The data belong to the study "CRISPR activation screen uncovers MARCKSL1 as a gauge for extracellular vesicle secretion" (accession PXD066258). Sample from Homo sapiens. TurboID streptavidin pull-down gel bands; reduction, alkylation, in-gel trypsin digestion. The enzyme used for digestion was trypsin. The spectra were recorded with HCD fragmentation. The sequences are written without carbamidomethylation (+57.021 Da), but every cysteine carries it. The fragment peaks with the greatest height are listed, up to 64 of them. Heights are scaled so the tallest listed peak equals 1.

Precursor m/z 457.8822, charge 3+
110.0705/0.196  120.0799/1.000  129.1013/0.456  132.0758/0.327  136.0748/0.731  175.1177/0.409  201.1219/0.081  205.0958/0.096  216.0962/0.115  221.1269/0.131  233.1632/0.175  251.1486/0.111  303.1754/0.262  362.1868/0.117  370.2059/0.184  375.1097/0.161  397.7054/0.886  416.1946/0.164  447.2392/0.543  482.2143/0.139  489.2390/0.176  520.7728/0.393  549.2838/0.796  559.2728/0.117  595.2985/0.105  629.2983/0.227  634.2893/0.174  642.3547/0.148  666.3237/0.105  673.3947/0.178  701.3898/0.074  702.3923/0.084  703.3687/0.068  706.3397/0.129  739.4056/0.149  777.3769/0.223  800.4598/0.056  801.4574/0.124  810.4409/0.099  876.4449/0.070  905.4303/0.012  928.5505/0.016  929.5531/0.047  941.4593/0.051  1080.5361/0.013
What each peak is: 175.1177 -> y1 | 362.1868 -> y5^2 | 397.7054 -> y6^2 | 447.2392 -> y7^2 | 520.7728 -> y8^2 | 549.2838 -> y9^2 | 629.2983 -> y10^2 | 559.2728 -> y4-NH3 | 706.3397 -> y5-NH3 | 777.3769 -> y6-NH3 | 876.4449 -> y7-NH3 | 1080.5361 -> y9-NH3 | 205.0958 -> int GF | 120.0799 -> immonium F
Match: NCGFVAFMNRR
Conf.: secure
Precursor mass error: -6.4 ppm | Share of listed intensity explained: 51% | Protein: U2 snRNP-associated SURP motif-containing protein (U2SURP, O15042) | Observed mass: 1370.625 Da | Stretches of unproven order: F7-R10